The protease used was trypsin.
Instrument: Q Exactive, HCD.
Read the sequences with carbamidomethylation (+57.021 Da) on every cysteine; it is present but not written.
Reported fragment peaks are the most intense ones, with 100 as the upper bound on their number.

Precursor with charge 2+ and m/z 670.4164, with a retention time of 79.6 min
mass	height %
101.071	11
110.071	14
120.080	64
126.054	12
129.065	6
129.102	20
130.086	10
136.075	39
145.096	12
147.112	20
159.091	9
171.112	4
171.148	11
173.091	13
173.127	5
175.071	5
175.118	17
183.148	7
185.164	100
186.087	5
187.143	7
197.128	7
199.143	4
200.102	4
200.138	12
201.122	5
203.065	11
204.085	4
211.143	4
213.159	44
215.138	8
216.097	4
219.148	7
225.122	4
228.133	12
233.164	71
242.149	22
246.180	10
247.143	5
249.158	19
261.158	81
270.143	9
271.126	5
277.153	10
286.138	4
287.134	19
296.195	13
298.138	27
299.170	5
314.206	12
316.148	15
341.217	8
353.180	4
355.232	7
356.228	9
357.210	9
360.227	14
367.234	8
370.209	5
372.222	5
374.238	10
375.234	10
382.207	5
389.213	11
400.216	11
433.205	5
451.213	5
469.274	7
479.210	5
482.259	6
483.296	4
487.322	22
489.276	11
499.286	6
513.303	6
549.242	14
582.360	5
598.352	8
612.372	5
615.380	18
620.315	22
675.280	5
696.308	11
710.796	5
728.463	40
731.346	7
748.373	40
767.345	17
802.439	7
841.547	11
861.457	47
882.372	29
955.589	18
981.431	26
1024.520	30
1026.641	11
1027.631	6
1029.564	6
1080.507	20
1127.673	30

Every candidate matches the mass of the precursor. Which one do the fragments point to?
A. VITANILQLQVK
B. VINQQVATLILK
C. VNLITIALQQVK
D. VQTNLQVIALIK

(A)

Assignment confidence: confident
Peak assignments:
m/z 185.164: a2
m/z 213.159: b2
m/z 728.463: y6
m/z 1127.673: y10
m/z 487.322: y4
m/z 129.102: y1-H2O
m/z 147.112: y1
m/z 287.134: int TAN
m/z 955.589: y8
m/z 615.380: y5
m/z 296.195: b3-H2O
m/z 314.206: b3
m/z 101.071: Imm-Q
m/z 400.216: int ITAN
m/z 841.547: y7
m/z 130.086: y1-NH3
m/z 374.238: y3
m/z 246.180: y2
m/z 357.210: y3-NH3
m/z 356.228: y3-H2O
m/z 598.352: y5-NH3
m/z 341.217: int NIL
m/z 367.234: b4-H2O
m/z 469.274: int NILQ
m/z 355.232: int ILQ
m/z 482.259: b5-NH3
m/z 499.286: b5
m/z 370.209: int QLQ
m/z 299.170: int ANI
m/z 612.372: b6